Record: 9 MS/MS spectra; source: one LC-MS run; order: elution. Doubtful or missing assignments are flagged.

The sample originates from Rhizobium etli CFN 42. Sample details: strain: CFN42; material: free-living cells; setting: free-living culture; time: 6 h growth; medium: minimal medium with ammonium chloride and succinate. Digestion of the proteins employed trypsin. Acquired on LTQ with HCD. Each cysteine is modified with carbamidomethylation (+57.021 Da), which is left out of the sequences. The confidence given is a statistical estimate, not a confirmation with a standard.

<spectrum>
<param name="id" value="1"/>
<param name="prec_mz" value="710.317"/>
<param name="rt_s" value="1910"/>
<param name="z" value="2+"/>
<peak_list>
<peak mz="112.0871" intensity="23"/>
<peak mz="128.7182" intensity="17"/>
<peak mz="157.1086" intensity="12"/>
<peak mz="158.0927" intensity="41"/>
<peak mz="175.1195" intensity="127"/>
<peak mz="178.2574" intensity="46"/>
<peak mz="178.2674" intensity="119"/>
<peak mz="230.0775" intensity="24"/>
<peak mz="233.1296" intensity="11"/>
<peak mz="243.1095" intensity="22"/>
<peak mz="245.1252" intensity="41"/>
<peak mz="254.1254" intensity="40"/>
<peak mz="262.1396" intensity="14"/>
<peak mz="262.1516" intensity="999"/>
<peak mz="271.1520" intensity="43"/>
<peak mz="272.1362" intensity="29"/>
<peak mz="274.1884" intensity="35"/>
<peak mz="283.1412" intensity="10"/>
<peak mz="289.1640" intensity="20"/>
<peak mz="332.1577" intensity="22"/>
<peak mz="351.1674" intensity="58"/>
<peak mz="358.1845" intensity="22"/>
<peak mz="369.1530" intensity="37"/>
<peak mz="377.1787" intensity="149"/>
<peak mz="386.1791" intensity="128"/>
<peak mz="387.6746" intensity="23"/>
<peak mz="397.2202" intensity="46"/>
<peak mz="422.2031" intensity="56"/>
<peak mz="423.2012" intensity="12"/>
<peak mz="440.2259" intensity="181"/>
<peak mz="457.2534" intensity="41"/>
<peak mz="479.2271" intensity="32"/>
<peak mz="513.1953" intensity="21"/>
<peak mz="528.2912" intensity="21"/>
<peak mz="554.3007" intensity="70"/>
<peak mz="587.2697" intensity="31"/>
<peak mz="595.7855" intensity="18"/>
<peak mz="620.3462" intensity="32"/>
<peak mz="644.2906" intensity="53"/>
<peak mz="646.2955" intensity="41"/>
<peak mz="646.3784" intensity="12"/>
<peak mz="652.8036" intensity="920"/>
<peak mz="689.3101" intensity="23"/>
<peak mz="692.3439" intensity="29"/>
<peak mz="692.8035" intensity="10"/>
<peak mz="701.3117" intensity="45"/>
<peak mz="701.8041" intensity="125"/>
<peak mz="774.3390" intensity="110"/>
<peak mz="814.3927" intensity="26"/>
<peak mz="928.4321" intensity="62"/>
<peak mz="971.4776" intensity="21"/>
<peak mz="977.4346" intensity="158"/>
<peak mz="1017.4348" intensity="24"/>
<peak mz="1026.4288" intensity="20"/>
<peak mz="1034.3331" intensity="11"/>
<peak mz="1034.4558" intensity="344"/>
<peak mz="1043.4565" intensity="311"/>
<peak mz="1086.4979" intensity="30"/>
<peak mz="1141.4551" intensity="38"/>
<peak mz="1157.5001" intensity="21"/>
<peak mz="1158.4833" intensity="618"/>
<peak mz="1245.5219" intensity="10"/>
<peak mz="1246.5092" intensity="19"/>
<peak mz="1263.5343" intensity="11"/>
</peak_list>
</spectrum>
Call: N(deam)NRPYPANDDSR
ID confidence: very strong, 98%
Other candidates: none close
Modified residues: deamidation on N1
Labelled peaks: 112.09 is imm R-NH3, 157.11 is y1-H2O, 158.09 is y1-NH3, 175.12 is y1, 230.08 is b2, 245.13 is y2-NH3, 262.15 is y2, 271.15 is int NR, 283.14 is int PAN, 358.18 is a3, 369.15 is b3-NH3, 377.18 is y3, 386.18 is b3, 387.67 is y7++, 513.20 is int PANDD, 587.27 is y10-NH3++, 595.79 is y10++, 644.29 is y11-NH3++, 646.30 is b5, 652.80 is y11++, 701.31 is precursor-H2O++, 701.80 is precursor-NH3++, 774.34 is y7, 814.39 is b7, 928.43 is b8, 1017.43 is y9-NH3, 1026.43 is b9-NH3, 1034.46 is y9, 1043.46 is b9, 1141.46 is b10-NH3, 1158.48 is b10, 1245.52 is b11

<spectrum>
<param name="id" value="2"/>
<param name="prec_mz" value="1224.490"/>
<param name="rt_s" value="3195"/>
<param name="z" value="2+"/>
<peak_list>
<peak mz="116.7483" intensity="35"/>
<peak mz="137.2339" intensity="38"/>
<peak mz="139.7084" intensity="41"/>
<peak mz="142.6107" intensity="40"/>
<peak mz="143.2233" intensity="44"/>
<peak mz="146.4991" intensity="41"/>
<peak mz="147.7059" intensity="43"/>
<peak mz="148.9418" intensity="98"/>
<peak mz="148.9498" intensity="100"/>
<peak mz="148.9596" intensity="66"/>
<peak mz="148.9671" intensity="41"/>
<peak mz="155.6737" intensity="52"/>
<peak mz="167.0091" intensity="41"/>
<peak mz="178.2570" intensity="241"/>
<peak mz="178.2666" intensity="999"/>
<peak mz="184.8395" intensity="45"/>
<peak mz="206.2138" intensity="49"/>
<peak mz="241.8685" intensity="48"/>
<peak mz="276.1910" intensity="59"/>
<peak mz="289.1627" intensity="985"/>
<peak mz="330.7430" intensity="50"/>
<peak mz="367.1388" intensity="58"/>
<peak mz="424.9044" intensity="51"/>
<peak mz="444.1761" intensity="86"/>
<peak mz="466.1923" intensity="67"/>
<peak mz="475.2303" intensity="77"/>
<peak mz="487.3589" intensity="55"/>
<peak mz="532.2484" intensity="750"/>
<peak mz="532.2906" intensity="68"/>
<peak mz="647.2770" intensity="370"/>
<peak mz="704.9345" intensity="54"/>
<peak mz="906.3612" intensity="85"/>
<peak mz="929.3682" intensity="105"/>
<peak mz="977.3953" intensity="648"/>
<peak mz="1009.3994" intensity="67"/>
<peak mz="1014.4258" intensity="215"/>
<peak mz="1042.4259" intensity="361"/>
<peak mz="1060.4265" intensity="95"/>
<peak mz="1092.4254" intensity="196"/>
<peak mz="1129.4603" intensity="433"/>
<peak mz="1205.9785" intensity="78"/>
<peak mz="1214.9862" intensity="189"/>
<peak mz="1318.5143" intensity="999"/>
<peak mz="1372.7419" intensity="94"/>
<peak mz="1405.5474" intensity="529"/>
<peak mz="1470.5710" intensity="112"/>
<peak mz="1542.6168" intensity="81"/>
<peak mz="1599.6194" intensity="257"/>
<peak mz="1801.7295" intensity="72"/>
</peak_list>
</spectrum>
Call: AAGEDEQFGHSPEDAGSDDGADNR as its M+1 isotope
ID confidence: very strong, 99%
Other candidates: none close
Modified residues: none
Labelled peaks: 289.16 is y2, 444.18 is b5, 475.23 is y4, 532.25 is y5, 647.28 is y6, 906.36 is y9, 929.37 is y18-NH3++, 977.40 is y10, 1014.43 is a10, 1042.43 is b10, 1092.43 is y11, 1129.46 is b11, 1214.99 is precursor-H2O++, 1318.51 is y13, 1405.55 is y14, 1470.57 is b14, 1542.62 is y15, 1599.62 is y16

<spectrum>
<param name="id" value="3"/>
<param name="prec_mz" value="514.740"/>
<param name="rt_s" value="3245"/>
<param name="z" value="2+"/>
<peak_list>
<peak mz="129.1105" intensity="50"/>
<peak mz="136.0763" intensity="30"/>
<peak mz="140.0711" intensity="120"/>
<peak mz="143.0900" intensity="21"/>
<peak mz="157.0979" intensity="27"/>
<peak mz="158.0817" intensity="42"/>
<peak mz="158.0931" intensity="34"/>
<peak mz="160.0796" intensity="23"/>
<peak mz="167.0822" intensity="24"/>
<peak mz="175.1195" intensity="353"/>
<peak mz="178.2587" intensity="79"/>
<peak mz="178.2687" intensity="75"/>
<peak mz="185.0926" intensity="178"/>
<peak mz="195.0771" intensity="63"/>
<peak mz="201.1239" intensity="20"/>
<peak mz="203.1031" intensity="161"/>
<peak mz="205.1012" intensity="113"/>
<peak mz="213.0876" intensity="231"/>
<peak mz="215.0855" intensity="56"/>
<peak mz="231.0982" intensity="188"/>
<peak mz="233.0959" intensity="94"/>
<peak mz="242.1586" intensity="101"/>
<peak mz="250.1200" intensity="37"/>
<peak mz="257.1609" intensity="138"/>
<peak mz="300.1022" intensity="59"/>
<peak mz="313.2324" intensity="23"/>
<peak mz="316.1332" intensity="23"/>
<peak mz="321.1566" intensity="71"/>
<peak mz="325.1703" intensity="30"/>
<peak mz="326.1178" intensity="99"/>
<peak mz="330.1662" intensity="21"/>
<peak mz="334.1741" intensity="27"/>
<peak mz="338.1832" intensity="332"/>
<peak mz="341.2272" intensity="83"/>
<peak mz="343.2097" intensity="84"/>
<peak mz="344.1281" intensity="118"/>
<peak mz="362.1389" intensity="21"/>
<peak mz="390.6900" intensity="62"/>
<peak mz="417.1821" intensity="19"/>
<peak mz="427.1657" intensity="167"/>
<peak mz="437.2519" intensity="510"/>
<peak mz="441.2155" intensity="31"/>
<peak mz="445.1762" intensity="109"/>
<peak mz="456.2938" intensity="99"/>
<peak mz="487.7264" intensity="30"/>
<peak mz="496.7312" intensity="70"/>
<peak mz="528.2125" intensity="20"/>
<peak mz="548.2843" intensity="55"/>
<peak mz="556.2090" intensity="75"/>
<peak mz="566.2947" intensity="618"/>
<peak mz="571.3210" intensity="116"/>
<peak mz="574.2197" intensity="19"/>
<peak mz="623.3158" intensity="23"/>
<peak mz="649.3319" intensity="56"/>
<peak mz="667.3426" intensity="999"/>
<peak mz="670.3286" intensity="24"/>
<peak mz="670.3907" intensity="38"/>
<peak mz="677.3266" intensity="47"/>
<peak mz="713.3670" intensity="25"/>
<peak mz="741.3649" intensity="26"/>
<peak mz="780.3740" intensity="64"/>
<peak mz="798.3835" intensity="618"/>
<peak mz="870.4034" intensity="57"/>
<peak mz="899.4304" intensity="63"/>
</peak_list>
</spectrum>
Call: ETMTEVYR
ID confidence: very strong, 99%
Other candidates: none close
Modified residues: none
Labelled peaks: 136.08 is imm Y, 158.09 is y1-NH3, 175.12 is y1, 203.10 is a2, 205.10 is int TM-CO, 213.09 is b2-H2O, 215.09 is int TM-H2O, 231.10 is b2, 233.10 is int TM, 321.16 is y2-NH3, 325.17 is y5-H2O++, 330.17 is int TEV, 334.17 is y5++, 338.18 is y2, 344.13 is b3-H2O, 362.14 is b3, 390.69 is y6-H2O++, 437.25 is y3, 441.22 is y7-H2O++, 445.18 is b4-H2O, 548.28 is y4-H2O, 566.29 is y4, 574.22 is b5-H2O, 649.33 is y5-H2O, 667.34 is y5, 780.37 is y6-H2O, 798.38 is y6, 899.43 is y7

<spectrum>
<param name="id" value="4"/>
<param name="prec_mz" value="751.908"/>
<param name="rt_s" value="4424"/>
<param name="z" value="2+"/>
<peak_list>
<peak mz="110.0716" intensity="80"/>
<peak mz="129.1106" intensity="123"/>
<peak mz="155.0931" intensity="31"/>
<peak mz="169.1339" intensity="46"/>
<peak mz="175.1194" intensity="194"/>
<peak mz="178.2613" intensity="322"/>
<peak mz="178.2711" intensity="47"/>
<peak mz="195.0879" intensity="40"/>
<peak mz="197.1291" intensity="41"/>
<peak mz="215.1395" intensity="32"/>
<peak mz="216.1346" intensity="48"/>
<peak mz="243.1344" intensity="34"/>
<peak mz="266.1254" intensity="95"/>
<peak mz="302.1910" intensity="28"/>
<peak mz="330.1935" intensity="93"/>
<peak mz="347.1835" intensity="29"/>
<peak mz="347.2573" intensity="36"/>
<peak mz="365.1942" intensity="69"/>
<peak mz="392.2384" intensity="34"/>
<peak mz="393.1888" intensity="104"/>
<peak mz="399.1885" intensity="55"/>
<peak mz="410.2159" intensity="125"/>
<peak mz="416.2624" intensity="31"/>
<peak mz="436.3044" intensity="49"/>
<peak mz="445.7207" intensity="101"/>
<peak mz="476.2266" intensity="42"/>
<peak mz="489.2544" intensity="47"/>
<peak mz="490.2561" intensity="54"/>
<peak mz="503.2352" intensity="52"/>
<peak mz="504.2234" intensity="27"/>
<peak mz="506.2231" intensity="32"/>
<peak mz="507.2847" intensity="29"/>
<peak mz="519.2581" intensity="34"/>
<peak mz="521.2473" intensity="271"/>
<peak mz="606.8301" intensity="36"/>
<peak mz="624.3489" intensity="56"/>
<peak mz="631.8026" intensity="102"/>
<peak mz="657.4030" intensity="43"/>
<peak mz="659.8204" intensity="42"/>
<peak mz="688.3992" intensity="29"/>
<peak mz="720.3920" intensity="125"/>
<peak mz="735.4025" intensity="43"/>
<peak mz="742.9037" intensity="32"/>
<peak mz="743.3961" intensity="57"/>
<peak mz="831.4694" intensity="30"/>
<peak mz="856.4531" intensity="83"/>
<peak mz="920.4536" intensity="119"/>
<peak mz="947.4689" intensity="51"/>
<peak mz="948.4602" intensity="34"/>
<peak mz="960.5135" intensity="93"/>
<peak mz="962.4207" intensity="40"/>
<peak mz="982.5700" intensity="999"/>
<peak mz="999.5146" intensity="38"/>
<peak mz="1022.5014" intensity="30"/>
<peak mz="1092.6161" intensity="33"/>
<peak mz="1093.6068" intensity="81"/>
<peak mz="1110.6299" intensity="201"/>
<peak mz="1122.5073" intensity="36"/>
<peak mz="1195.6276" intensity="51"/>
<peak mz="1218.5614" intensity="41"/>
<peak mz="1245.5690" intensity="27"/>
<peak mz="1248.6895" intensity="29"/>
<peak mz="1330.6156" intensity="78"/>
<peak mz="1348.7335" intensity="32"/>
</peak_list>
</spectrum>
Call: GPTHQPVEQLAGLR
ID confidence: moderate, 80%
Other candidates: GPTHQPVEQIAGLR (very weak, 20%)
Labelled peaks (top candidate): 110.07 is imm H, 169.13 is int PV-CO, 175.12 is y1, 197.13 is int PV, 266.13 is int HQ, 365.19 is a4, 393.19 is b4, 416.26 is y4, 503.24 is b5-H2O, 504.22 is b5-NH3, 521.25 is b5, 624.35 is y11++, 657.40 is y6, 742.90 is precursor-H2O++, 743.40 is precursor-NH3++, 982.57 is y9, 1092.62 is y10-H2O, 1093.61 is y10-NH3, 1110.63 is y10, 1348.73 is y12

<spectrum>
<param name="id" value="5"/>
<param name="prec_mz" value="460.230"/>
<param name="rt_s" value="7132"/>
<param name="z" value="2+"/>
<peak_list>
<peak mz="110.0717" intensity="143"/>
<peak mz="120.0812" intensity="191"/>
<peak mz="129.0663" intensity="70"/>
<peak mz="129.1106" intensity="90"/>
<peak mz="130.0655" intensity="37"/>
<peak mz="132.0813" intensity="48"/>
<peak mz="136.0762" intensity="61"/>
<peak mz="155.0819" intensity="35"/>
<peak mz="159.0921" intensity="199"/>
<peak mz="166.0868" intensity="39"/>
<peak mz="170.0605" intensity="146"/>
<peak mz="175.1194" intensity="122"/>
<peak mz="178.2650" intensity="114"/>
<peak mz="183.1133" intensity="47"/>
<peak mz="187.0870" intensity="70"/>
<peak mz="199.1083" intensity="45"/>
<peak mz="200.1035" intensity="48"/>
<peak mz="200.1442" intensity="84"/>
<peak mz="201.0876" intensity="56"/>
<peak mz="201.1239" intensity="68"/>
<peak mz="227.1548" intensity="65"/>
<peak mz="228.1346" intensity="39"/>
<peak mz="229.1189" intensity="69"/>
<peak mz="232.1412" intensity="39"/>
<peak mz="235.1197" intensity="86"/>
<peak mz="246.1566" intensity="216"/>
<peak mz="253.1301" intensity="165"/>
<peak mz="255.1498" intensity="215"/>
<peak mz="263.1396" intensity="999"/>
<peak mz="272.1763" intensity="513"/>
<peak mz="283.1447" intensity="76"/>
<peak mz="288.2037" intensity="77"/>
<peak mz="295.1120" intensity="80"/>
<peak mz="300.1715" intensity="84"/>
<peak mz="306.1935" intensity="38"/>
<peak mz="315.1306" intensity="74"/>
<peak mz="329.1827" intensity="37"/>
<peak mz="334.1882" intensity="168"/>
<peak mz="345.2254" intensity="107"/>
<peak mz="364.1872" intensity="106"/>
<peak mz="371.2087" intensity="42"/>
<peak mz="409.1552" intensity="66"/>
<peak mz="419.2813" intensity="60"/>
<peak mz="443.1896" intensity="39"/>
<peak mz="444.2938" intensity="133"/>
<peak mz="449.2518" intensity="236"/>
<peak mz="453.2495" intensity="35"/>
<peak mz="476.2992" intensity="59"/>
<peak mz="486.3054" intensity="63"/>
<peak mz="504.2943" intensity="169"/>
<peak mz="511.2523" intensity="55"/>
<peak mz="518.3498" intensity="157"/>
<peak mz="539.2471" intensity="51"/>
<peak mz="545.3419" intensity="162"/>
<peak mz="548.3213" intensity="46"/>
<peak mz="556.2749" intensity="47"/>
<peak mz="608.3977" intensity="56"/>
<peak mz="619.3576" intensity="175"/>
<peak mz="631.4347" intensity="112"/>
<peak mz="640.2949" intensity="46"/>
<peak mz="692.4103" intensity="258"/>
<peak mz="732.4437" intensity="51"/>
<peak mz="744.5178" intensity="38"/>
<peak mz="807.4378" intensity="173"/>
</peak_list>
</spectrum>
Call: GAAENITPF
ID confidence: very strong, 99%
Other candidates: none close
Modified residues: none
Labelled peaks: 120.08 is imm F, 129.07 is b2, 166.09 is y1, 200.10 is b3, 263.14 is y2, 315.13 is int AEN, 329.18 is int NIT, 364.19 is y3, 443.19 is b5, 539.25 is b6-NH3, 556.27 is b6, 640.29 is b7-NH3

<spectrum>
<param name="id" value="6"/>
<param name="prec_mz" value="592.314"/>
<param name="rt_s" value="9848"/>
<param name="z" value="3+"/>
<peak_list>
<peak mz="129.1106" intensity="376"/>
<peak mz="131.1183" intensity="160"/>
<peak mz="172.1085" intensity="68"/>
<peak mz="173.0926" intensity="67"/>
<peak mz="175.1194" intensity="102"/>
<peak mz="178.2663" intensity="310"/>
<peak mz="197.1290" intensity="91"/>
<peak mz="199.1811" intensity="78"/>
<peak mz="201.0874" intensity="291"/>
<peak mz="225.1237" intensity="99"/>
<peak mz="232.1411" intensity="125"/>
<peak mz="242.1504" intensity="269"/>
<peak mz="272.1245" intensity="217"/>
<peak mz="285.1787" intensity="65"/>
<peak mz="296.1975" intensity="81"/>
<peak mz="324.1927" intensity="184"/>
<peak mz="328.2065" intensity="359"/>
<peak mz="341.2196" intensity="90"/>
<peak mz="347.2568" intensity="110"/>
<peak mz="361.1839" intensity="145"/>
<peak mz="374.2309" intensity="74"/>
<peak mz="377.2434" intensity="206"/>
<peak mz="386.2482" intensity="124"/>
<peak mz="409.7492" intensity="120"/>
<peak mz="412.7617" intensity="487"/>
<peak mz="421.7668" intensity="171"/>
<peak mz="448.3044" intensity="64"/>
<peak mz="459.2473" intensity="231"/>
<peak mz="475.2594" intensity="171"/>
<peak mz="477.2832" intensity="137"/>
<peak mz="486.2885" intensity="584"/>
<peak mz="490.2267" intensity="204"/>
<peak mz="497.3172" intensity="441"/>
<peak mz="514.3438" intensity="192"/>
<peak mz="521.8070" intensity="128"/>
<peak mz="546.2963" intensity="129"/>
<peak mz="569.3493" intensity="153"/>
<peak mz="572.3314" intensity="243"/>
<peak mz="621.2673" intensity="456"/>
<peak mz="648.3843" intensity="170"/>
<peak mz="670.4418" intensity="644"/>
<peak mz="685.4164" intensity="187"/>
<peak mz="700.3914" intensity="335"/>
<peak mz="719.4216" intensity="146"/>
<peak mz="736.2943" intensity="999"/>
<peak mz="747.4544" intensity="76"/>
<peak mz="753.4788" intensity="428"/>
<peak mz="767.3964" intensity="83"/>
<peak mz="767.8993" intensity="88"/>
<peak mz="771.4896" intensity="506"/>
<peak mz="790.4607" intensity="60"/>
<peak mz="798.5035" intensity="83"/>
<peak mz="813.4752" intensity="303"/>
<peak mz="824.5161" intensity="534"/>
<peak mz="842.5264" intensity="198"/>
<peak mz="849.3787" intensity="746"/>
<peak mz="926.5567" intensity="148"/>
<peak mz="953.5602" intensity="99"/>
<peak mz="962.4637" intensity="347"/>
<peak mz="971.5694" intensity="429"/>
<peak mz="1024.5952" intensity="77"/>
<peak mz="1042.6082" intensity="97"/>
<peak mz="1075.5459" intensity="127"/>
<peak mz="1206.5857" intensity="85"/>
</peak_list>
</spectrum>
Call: unidentified

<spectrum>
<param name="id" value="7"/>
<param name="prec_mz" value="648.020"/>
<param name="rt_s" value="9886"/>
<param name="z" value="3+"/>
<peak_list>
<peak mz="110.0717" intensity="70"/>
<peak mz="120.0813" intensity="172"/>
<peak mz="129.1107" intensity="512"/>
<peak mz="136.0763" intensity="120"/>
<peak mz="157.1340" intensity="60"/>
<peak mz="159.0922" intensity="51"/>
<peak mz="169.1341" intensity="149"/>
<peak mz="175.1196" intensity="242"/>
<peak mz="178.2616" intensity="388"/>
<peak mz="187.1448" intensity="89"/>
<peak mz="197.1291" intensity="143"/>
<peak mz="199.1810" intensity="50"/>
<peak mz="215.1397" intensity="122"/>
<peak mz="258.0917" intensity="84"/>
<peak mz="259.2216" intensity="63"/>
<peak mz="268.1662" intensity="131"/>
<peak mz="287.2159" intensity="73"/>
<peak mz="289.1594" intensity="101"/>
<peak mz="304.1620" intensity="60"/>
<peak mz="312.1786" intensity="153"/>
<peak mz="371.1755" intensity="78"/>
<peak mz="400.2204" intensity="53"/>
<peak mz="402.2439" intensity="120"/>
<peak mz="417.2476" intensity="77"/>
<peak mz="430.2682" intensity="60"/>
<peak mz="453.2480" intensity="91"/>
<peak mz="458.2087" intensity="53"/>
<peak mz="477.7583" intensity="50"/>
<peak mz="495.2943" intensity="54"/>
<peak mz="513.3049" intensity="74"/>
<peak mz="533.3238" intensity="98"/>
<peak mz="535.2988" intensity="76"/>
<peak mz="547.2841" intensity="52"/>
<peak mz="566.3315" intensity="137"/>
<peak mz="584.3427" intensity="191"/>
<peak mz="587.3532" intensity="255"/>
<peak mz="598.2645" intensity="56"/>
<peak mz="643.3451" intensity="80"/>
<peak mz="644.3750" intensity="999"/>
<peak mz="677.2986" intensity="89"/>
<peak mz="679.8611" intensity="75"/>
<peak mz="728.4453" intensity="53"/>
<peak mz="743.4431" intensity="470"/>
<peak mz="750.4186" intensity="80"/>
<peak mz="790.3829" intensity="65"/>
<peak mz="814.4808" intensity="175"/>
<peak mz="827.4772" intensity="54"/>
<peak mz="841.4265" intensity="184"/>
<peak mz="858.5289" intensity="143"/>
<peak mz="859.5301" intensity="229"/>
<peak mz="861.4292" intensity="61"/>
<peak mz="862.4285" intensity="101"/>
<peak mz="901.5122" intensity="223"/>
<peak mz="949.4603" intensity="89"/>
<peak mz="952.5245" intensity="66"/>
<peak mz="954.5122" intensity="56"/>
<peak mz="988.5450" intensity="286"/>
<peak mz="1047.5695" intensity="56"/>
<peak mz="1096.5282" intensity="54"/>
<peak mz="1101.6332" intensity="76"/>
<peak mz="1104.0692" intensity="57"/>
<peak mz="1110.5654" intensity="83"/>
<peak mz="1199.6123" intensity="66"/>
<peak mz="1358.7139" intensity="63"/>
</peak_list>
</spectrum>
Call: LTAGGLAPCLSSAVGGLIER
ID confidence: very strong, 99%
Other candidates: none close
Modified residues: only the fixed ones
Labelled peaks: 175.12 is y1, 187.14 is a2, 197.13 is b2-H2O, 215.14 is b2, 258.09 is int PC, 268.17 is b3-H2O, 304.16 is y2, 371.18 is int PCL, 400.22 is b5, 417.25 is y3, 458.21 is int PCLS, 495.29 is b6-H2O, 513.30 is b6, 566.33 is b7-H2O, 584.34 is b7, 587.35 is y5, 644.38 is y6, 679.86 is y13++, 743.44 is y7, 814.48 is y8, 841.43 is b9, 901.51 is y9, 954.51 is b10, 988.55 is y10, 1101.63 is y11, 1110.57 is b12-H2O, 1199.61 is b13, 1358.71 is y13

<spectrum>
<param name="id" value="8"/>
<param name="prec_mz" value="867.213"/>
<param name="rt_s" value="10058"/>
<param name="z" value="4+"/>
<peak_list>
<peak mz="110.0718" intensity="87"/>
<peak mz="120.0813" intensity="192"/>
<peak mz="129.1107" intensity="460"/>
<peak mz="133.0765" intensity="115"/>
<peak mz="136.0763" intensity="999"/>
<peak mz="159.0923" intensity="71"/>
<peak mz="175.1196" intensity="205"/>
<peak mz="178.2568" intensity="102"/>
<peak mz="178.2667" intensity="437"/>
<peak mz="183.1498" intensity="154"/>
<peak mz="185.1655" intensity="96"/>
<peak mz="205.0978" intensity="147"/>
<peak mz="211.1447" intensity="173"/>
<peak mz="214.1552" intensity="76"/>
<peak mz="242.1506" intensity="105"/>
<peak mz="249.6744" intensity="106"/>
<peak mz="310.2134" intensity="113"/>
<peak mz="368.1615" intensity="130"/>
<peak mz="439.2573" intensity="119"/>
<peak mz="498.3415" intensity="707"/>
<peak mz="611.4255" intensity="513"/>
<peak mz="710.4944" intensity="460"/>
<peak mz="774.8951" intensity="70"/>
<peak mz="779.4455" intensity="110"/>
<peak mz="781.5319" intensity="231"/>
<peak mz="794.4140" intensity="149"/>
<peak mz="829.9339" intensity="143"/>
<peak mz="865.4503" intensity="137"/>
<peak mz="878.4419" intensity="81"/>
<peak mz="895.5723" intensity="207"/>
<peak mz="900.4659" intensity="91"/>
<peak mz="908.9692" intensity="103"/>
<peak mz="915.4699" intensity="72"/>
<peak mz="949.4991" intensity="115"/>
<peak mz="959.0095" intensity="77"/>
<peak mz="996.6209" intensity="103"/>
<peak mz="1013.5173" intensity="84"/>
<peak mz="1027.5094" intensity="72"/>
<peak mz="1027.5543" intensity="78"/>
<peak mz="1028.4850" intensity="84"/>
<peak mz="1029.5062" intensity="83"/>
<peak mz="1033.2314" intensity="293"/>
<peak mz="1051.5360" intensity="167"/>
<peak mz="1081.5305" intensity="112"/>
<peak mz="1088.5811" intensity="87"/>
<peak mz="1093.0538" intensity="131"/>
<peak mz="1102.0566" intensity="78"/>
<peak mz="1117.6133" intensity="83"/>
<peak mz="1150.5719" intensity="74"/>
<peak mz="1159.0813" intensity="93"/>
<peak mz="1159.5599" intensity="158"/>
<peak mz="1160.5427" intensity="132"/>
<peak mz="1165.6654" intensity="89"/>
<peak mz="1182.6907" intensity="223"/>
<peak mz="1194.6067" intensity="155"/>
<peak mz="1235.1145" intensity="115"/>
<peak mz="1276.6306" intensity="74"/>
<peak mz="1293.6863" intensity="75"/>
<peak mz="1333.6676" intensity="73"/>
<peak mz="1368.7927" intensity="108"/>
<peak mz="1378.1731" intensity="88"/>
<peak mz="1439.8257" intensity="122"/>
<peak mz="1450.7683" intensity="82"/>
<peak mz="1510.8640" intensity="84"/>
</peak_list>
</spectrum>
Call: FGYPSANRPQGPLVWFHAASVGETNAVIPLIR as its M+1 isotope
ID confidence: strong, 90%
Other candidates: none close
Modified residues: none
Labelled peaks: 110.07 is imm H, 120.08 is imm F, 136.08 is imm Y, 159.09 is imm W, 175.12 is y1, 183.15 is int PL-CO, 205.10 is b2, 211.14 is int PL, 249.67 is y4++, 310.21 is int PLV, 368.16 is b3, 498.34 is y4, 611.43 is y5, 710.49 is y6, 781.53 is y7, 895.57 is y8, 900.47 is b16-H2O++, 996.62 is y9, 1013.52 is b18++, 1033.23 is y29+++, 1165.67 is y11-NH3, 1182.69 is y11, 1235.11 is b23++, 1276.63 is b24-H2O++, 1368.79 is y13, 1378.17 is b26++, 1439.83 is y14, 1510.86 is y15

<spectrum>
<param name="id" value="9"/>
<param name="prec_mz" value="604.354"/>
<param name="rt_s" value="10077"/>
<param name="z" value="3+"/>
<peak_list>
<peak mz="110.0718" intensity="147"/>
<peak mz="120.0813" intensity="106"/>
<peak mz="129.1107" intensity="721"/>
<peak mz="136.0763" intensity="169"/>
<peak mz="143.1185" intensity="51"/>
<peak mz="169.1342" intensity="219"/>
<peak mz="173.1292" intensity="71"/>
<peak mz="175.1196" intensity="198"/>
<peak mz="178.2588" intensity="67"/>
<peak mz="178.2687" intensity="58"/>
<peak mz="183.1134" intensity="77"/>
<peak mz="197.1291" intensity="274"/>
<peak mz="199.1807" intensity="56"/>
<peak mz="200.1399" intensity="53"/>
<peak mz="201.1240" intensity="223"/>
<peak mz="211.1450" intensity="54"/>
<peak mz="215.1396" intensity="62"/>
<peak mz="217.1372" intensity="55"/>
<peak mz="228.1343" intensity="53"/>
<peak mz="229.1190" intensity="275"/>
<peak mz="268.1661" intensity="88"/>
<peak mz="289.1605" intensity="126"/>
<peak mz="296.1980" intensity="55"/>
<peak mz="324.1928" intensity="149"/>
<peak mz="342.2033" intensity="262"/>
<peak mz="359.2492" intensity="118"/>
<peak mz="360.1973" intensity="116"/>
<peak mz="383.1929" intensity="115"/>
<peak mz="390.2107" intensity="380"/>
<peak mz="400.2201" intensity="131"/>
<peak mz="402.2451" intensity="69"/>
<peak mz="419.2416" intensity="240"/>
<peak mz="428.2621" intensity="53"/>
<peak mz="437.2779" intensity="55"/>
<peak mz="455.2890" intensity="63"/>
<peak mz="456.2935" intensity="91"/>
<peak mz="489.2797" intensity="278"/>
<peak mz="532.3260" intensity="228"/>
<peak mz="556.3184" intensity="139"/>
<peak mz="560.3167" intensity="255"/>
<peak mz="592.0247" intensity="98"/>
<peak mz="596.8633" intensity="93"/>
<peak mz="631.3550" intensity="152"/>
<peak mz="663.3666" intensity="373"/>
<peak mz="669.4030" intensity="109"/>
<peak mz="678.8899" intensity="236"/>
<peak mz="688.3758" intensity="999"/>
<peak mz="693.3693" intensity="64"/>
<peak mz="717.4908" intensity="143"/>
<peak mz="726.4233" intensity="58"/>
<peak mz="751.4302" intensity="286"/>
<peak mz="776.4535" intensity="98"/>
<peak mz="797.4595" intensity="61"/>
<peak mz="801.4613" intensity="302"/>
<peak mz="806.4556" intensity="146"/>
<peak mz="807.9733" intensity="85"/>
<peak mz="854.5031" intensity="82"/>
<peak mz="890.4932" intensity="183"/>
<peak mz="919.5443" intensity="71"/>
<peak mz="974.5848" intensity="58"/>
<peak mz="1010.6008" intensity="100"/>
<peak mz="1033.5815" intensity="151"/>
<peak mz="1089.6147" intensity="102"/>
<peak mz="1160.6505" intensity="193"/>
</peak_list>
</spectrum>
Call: VTQIHNLLNIMLPFR as its M+2 isotope
ID confidence: strong, 90%
Other candidates: none close
Modified residues: none
Labelled peaks: 110.07 is imm H, 120.08 is imm F, 173.13 is a2, 175.12 is y1, 183.11 is b2-H2O, 201.12 is b2, 419.24 is y3, 532.33 is y4, 663.37 is y5, 693.37 is b6, 776.45 is y6, 806.46 is b7, 890.49 is y7, 919.54 is b8, 1033.58 is b9